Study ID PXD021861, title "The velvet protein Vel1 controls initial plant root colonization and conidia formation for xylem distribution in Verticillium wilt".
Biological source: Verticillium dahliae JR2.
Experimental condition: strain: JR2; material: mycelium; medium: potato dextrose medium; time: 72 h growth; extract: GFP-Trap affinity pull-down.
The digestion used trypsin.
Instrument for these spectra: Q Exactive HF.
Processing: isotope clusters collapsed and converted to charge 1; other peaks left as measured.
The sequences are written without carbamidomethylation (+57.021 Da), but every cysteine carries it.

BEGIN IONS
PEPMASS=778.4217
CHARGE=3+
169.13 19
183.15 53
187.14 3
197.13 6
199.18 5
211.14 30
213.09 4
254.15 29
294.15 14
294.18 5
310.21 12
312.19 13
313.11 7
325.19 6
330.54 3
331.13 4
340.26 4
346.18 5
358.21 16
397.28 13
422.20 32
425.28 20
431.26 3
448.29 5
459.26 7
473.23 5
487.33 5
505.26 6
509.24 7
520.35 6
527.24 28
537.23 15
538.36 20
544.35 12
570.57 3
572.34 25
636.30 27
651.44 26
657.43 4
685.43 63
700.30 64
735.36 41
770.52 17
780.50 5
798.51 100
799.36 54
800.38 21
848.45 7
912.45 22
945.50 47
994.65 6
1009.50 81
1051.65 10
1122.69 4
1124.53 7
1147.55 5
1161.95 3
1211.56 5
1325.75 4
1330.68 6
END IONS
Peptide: FPTLILLPVGASDPIVYDGAM(+15.99)K, very high
Error: +1.9 ppm
Matched intensity: 90%
Cleavages seen: 16 of 21
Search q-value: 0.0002
Taxon: Verticillium dahliae
Observed mass: 2332.243 Da
Order taken from the database: F1-T3, P8-V9, G19-A20, M21-K22
Annotated peaks: 169.13 -> int. PV-CO; 183.15 -> int. LP-CO; 197.13 -> int. PV; 211.14 -> int. LP; 213.09 -> int. DP; 254.15 -> int. PVG; 294.15 -> y2; 294.18 -> int. PTL-H2O; 310.21 -> int. LPV; 312.19 -> int. PTL; 325.19 -> int. PVGA; 331.13 -> int. GASD; 340.26 -> int. LIL; 346.18 -> b3; 358.21 -> y4-CH4SO; 422.20 -> y4; 425.28 -> int. PTLI; 431.26 -> a4; 459.26 -> b4; 473.23 -> y5-CH4SO; 505.26 -> y9++; 527.24 -> int. PVGASD; 537.23 -> y5; 538.36 -> int. PTLIL; 572.34 -> b5; 636.30 -> y6-CH4SO; 651.44 -> int. PTLILL; 657.43 -> a6; 685.43 -> b6; 700.30 -> y6; 735.36 -> y7-CH4SO; 770.52 -> a7; 780.50 -> b7-H2O; 798.51 -> b7; 799.36 -> y7; 848.45 -> y8-CH4SO; 912.45 -> y8; 945.50 -> y9-CH4SO; 994.65 -> b9; 1009.50 -> y9; 1051.65 -> b10; 1122.69 -> b11; 1124.53 -> y10; 1211.56 -> y11